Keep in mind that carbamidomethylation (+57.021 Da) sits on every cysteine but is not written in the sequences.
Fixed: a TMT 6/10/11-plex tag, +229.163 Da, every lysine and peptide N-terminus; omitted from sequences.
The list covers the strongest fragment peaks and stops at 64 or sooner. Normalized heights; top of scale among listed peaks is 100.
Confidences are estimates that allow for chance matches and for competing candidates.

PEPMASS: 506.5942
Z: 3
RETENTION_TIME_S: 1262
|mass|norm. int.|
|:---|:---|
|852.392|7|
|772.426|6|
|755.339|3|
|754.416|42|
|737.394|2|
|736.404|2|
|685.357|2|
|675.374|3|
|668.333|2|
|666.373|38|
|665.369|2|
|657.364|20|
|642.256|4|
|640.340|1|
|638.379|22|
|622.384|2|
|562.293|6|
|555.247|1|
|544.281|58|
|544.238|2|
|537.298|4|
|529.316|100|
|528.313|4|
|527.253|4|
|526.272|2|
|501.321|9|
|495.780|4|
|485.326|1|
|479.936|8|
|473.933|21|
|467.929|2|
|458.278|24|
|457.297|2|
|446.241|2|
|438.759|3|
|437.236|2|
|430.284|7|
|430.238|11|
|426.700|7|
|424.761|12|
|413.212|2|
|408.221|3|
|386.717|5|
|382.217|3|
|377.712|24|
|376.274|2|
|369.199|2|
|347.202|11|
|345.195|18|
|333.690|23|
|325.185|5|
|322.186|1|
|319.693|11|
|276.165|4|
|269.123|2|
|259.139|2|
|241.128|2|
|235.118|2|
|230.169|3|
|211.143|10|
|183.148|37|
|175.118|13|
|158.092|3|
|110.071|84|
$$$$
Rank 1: DIAHPINT(ph)ATR, 99%
Modifications: phosphorylation on T8; Elemental formula: C59[13C]4H106N18[15N]O22P; Intensity explained: 87%; Bond coverage: 10 of 10; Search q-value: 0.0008; Measured neutral mass: 1516.761 Da
Fragment matches:
mz,ion
110.07,imm H
158.09,y1-NH3
175.12,y1
183.15,internal-PI-CO
211.14,internal-PI
230.17,intact tag
235.12,internal-HP
259.14,y2-NH3
276.17,y2
322.19,internal-IAH
325.19,internal-PIN
333.69,b4^2
345.20,b1
347.20,y3
377.71,y7-H3PO4^2
382.22,b5^2
426.70,y7^2
430.24,y4-H3PO4
430.28,a2
438.76,b6^2
446.24,y8-H3PO4^2
458.28,b2
473.93,precursor-H3PO4^3
495.78,b7^2
501.32,a3
529.32,b3
537.30,b8-H3PO4^2
544.28,y5-H3PO4
638.38,a4
642.26,y5
657.36,y6-H3PO4
666.37,b4
754.42,y7-H3PO4
755.34,y6
852.39,y7

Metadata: The sample was obtained from Clostridium acetobutylicum. Proteins were subjected to digestion with trypsin. Fragmentation by HCD; spectra measured on Q Exactive.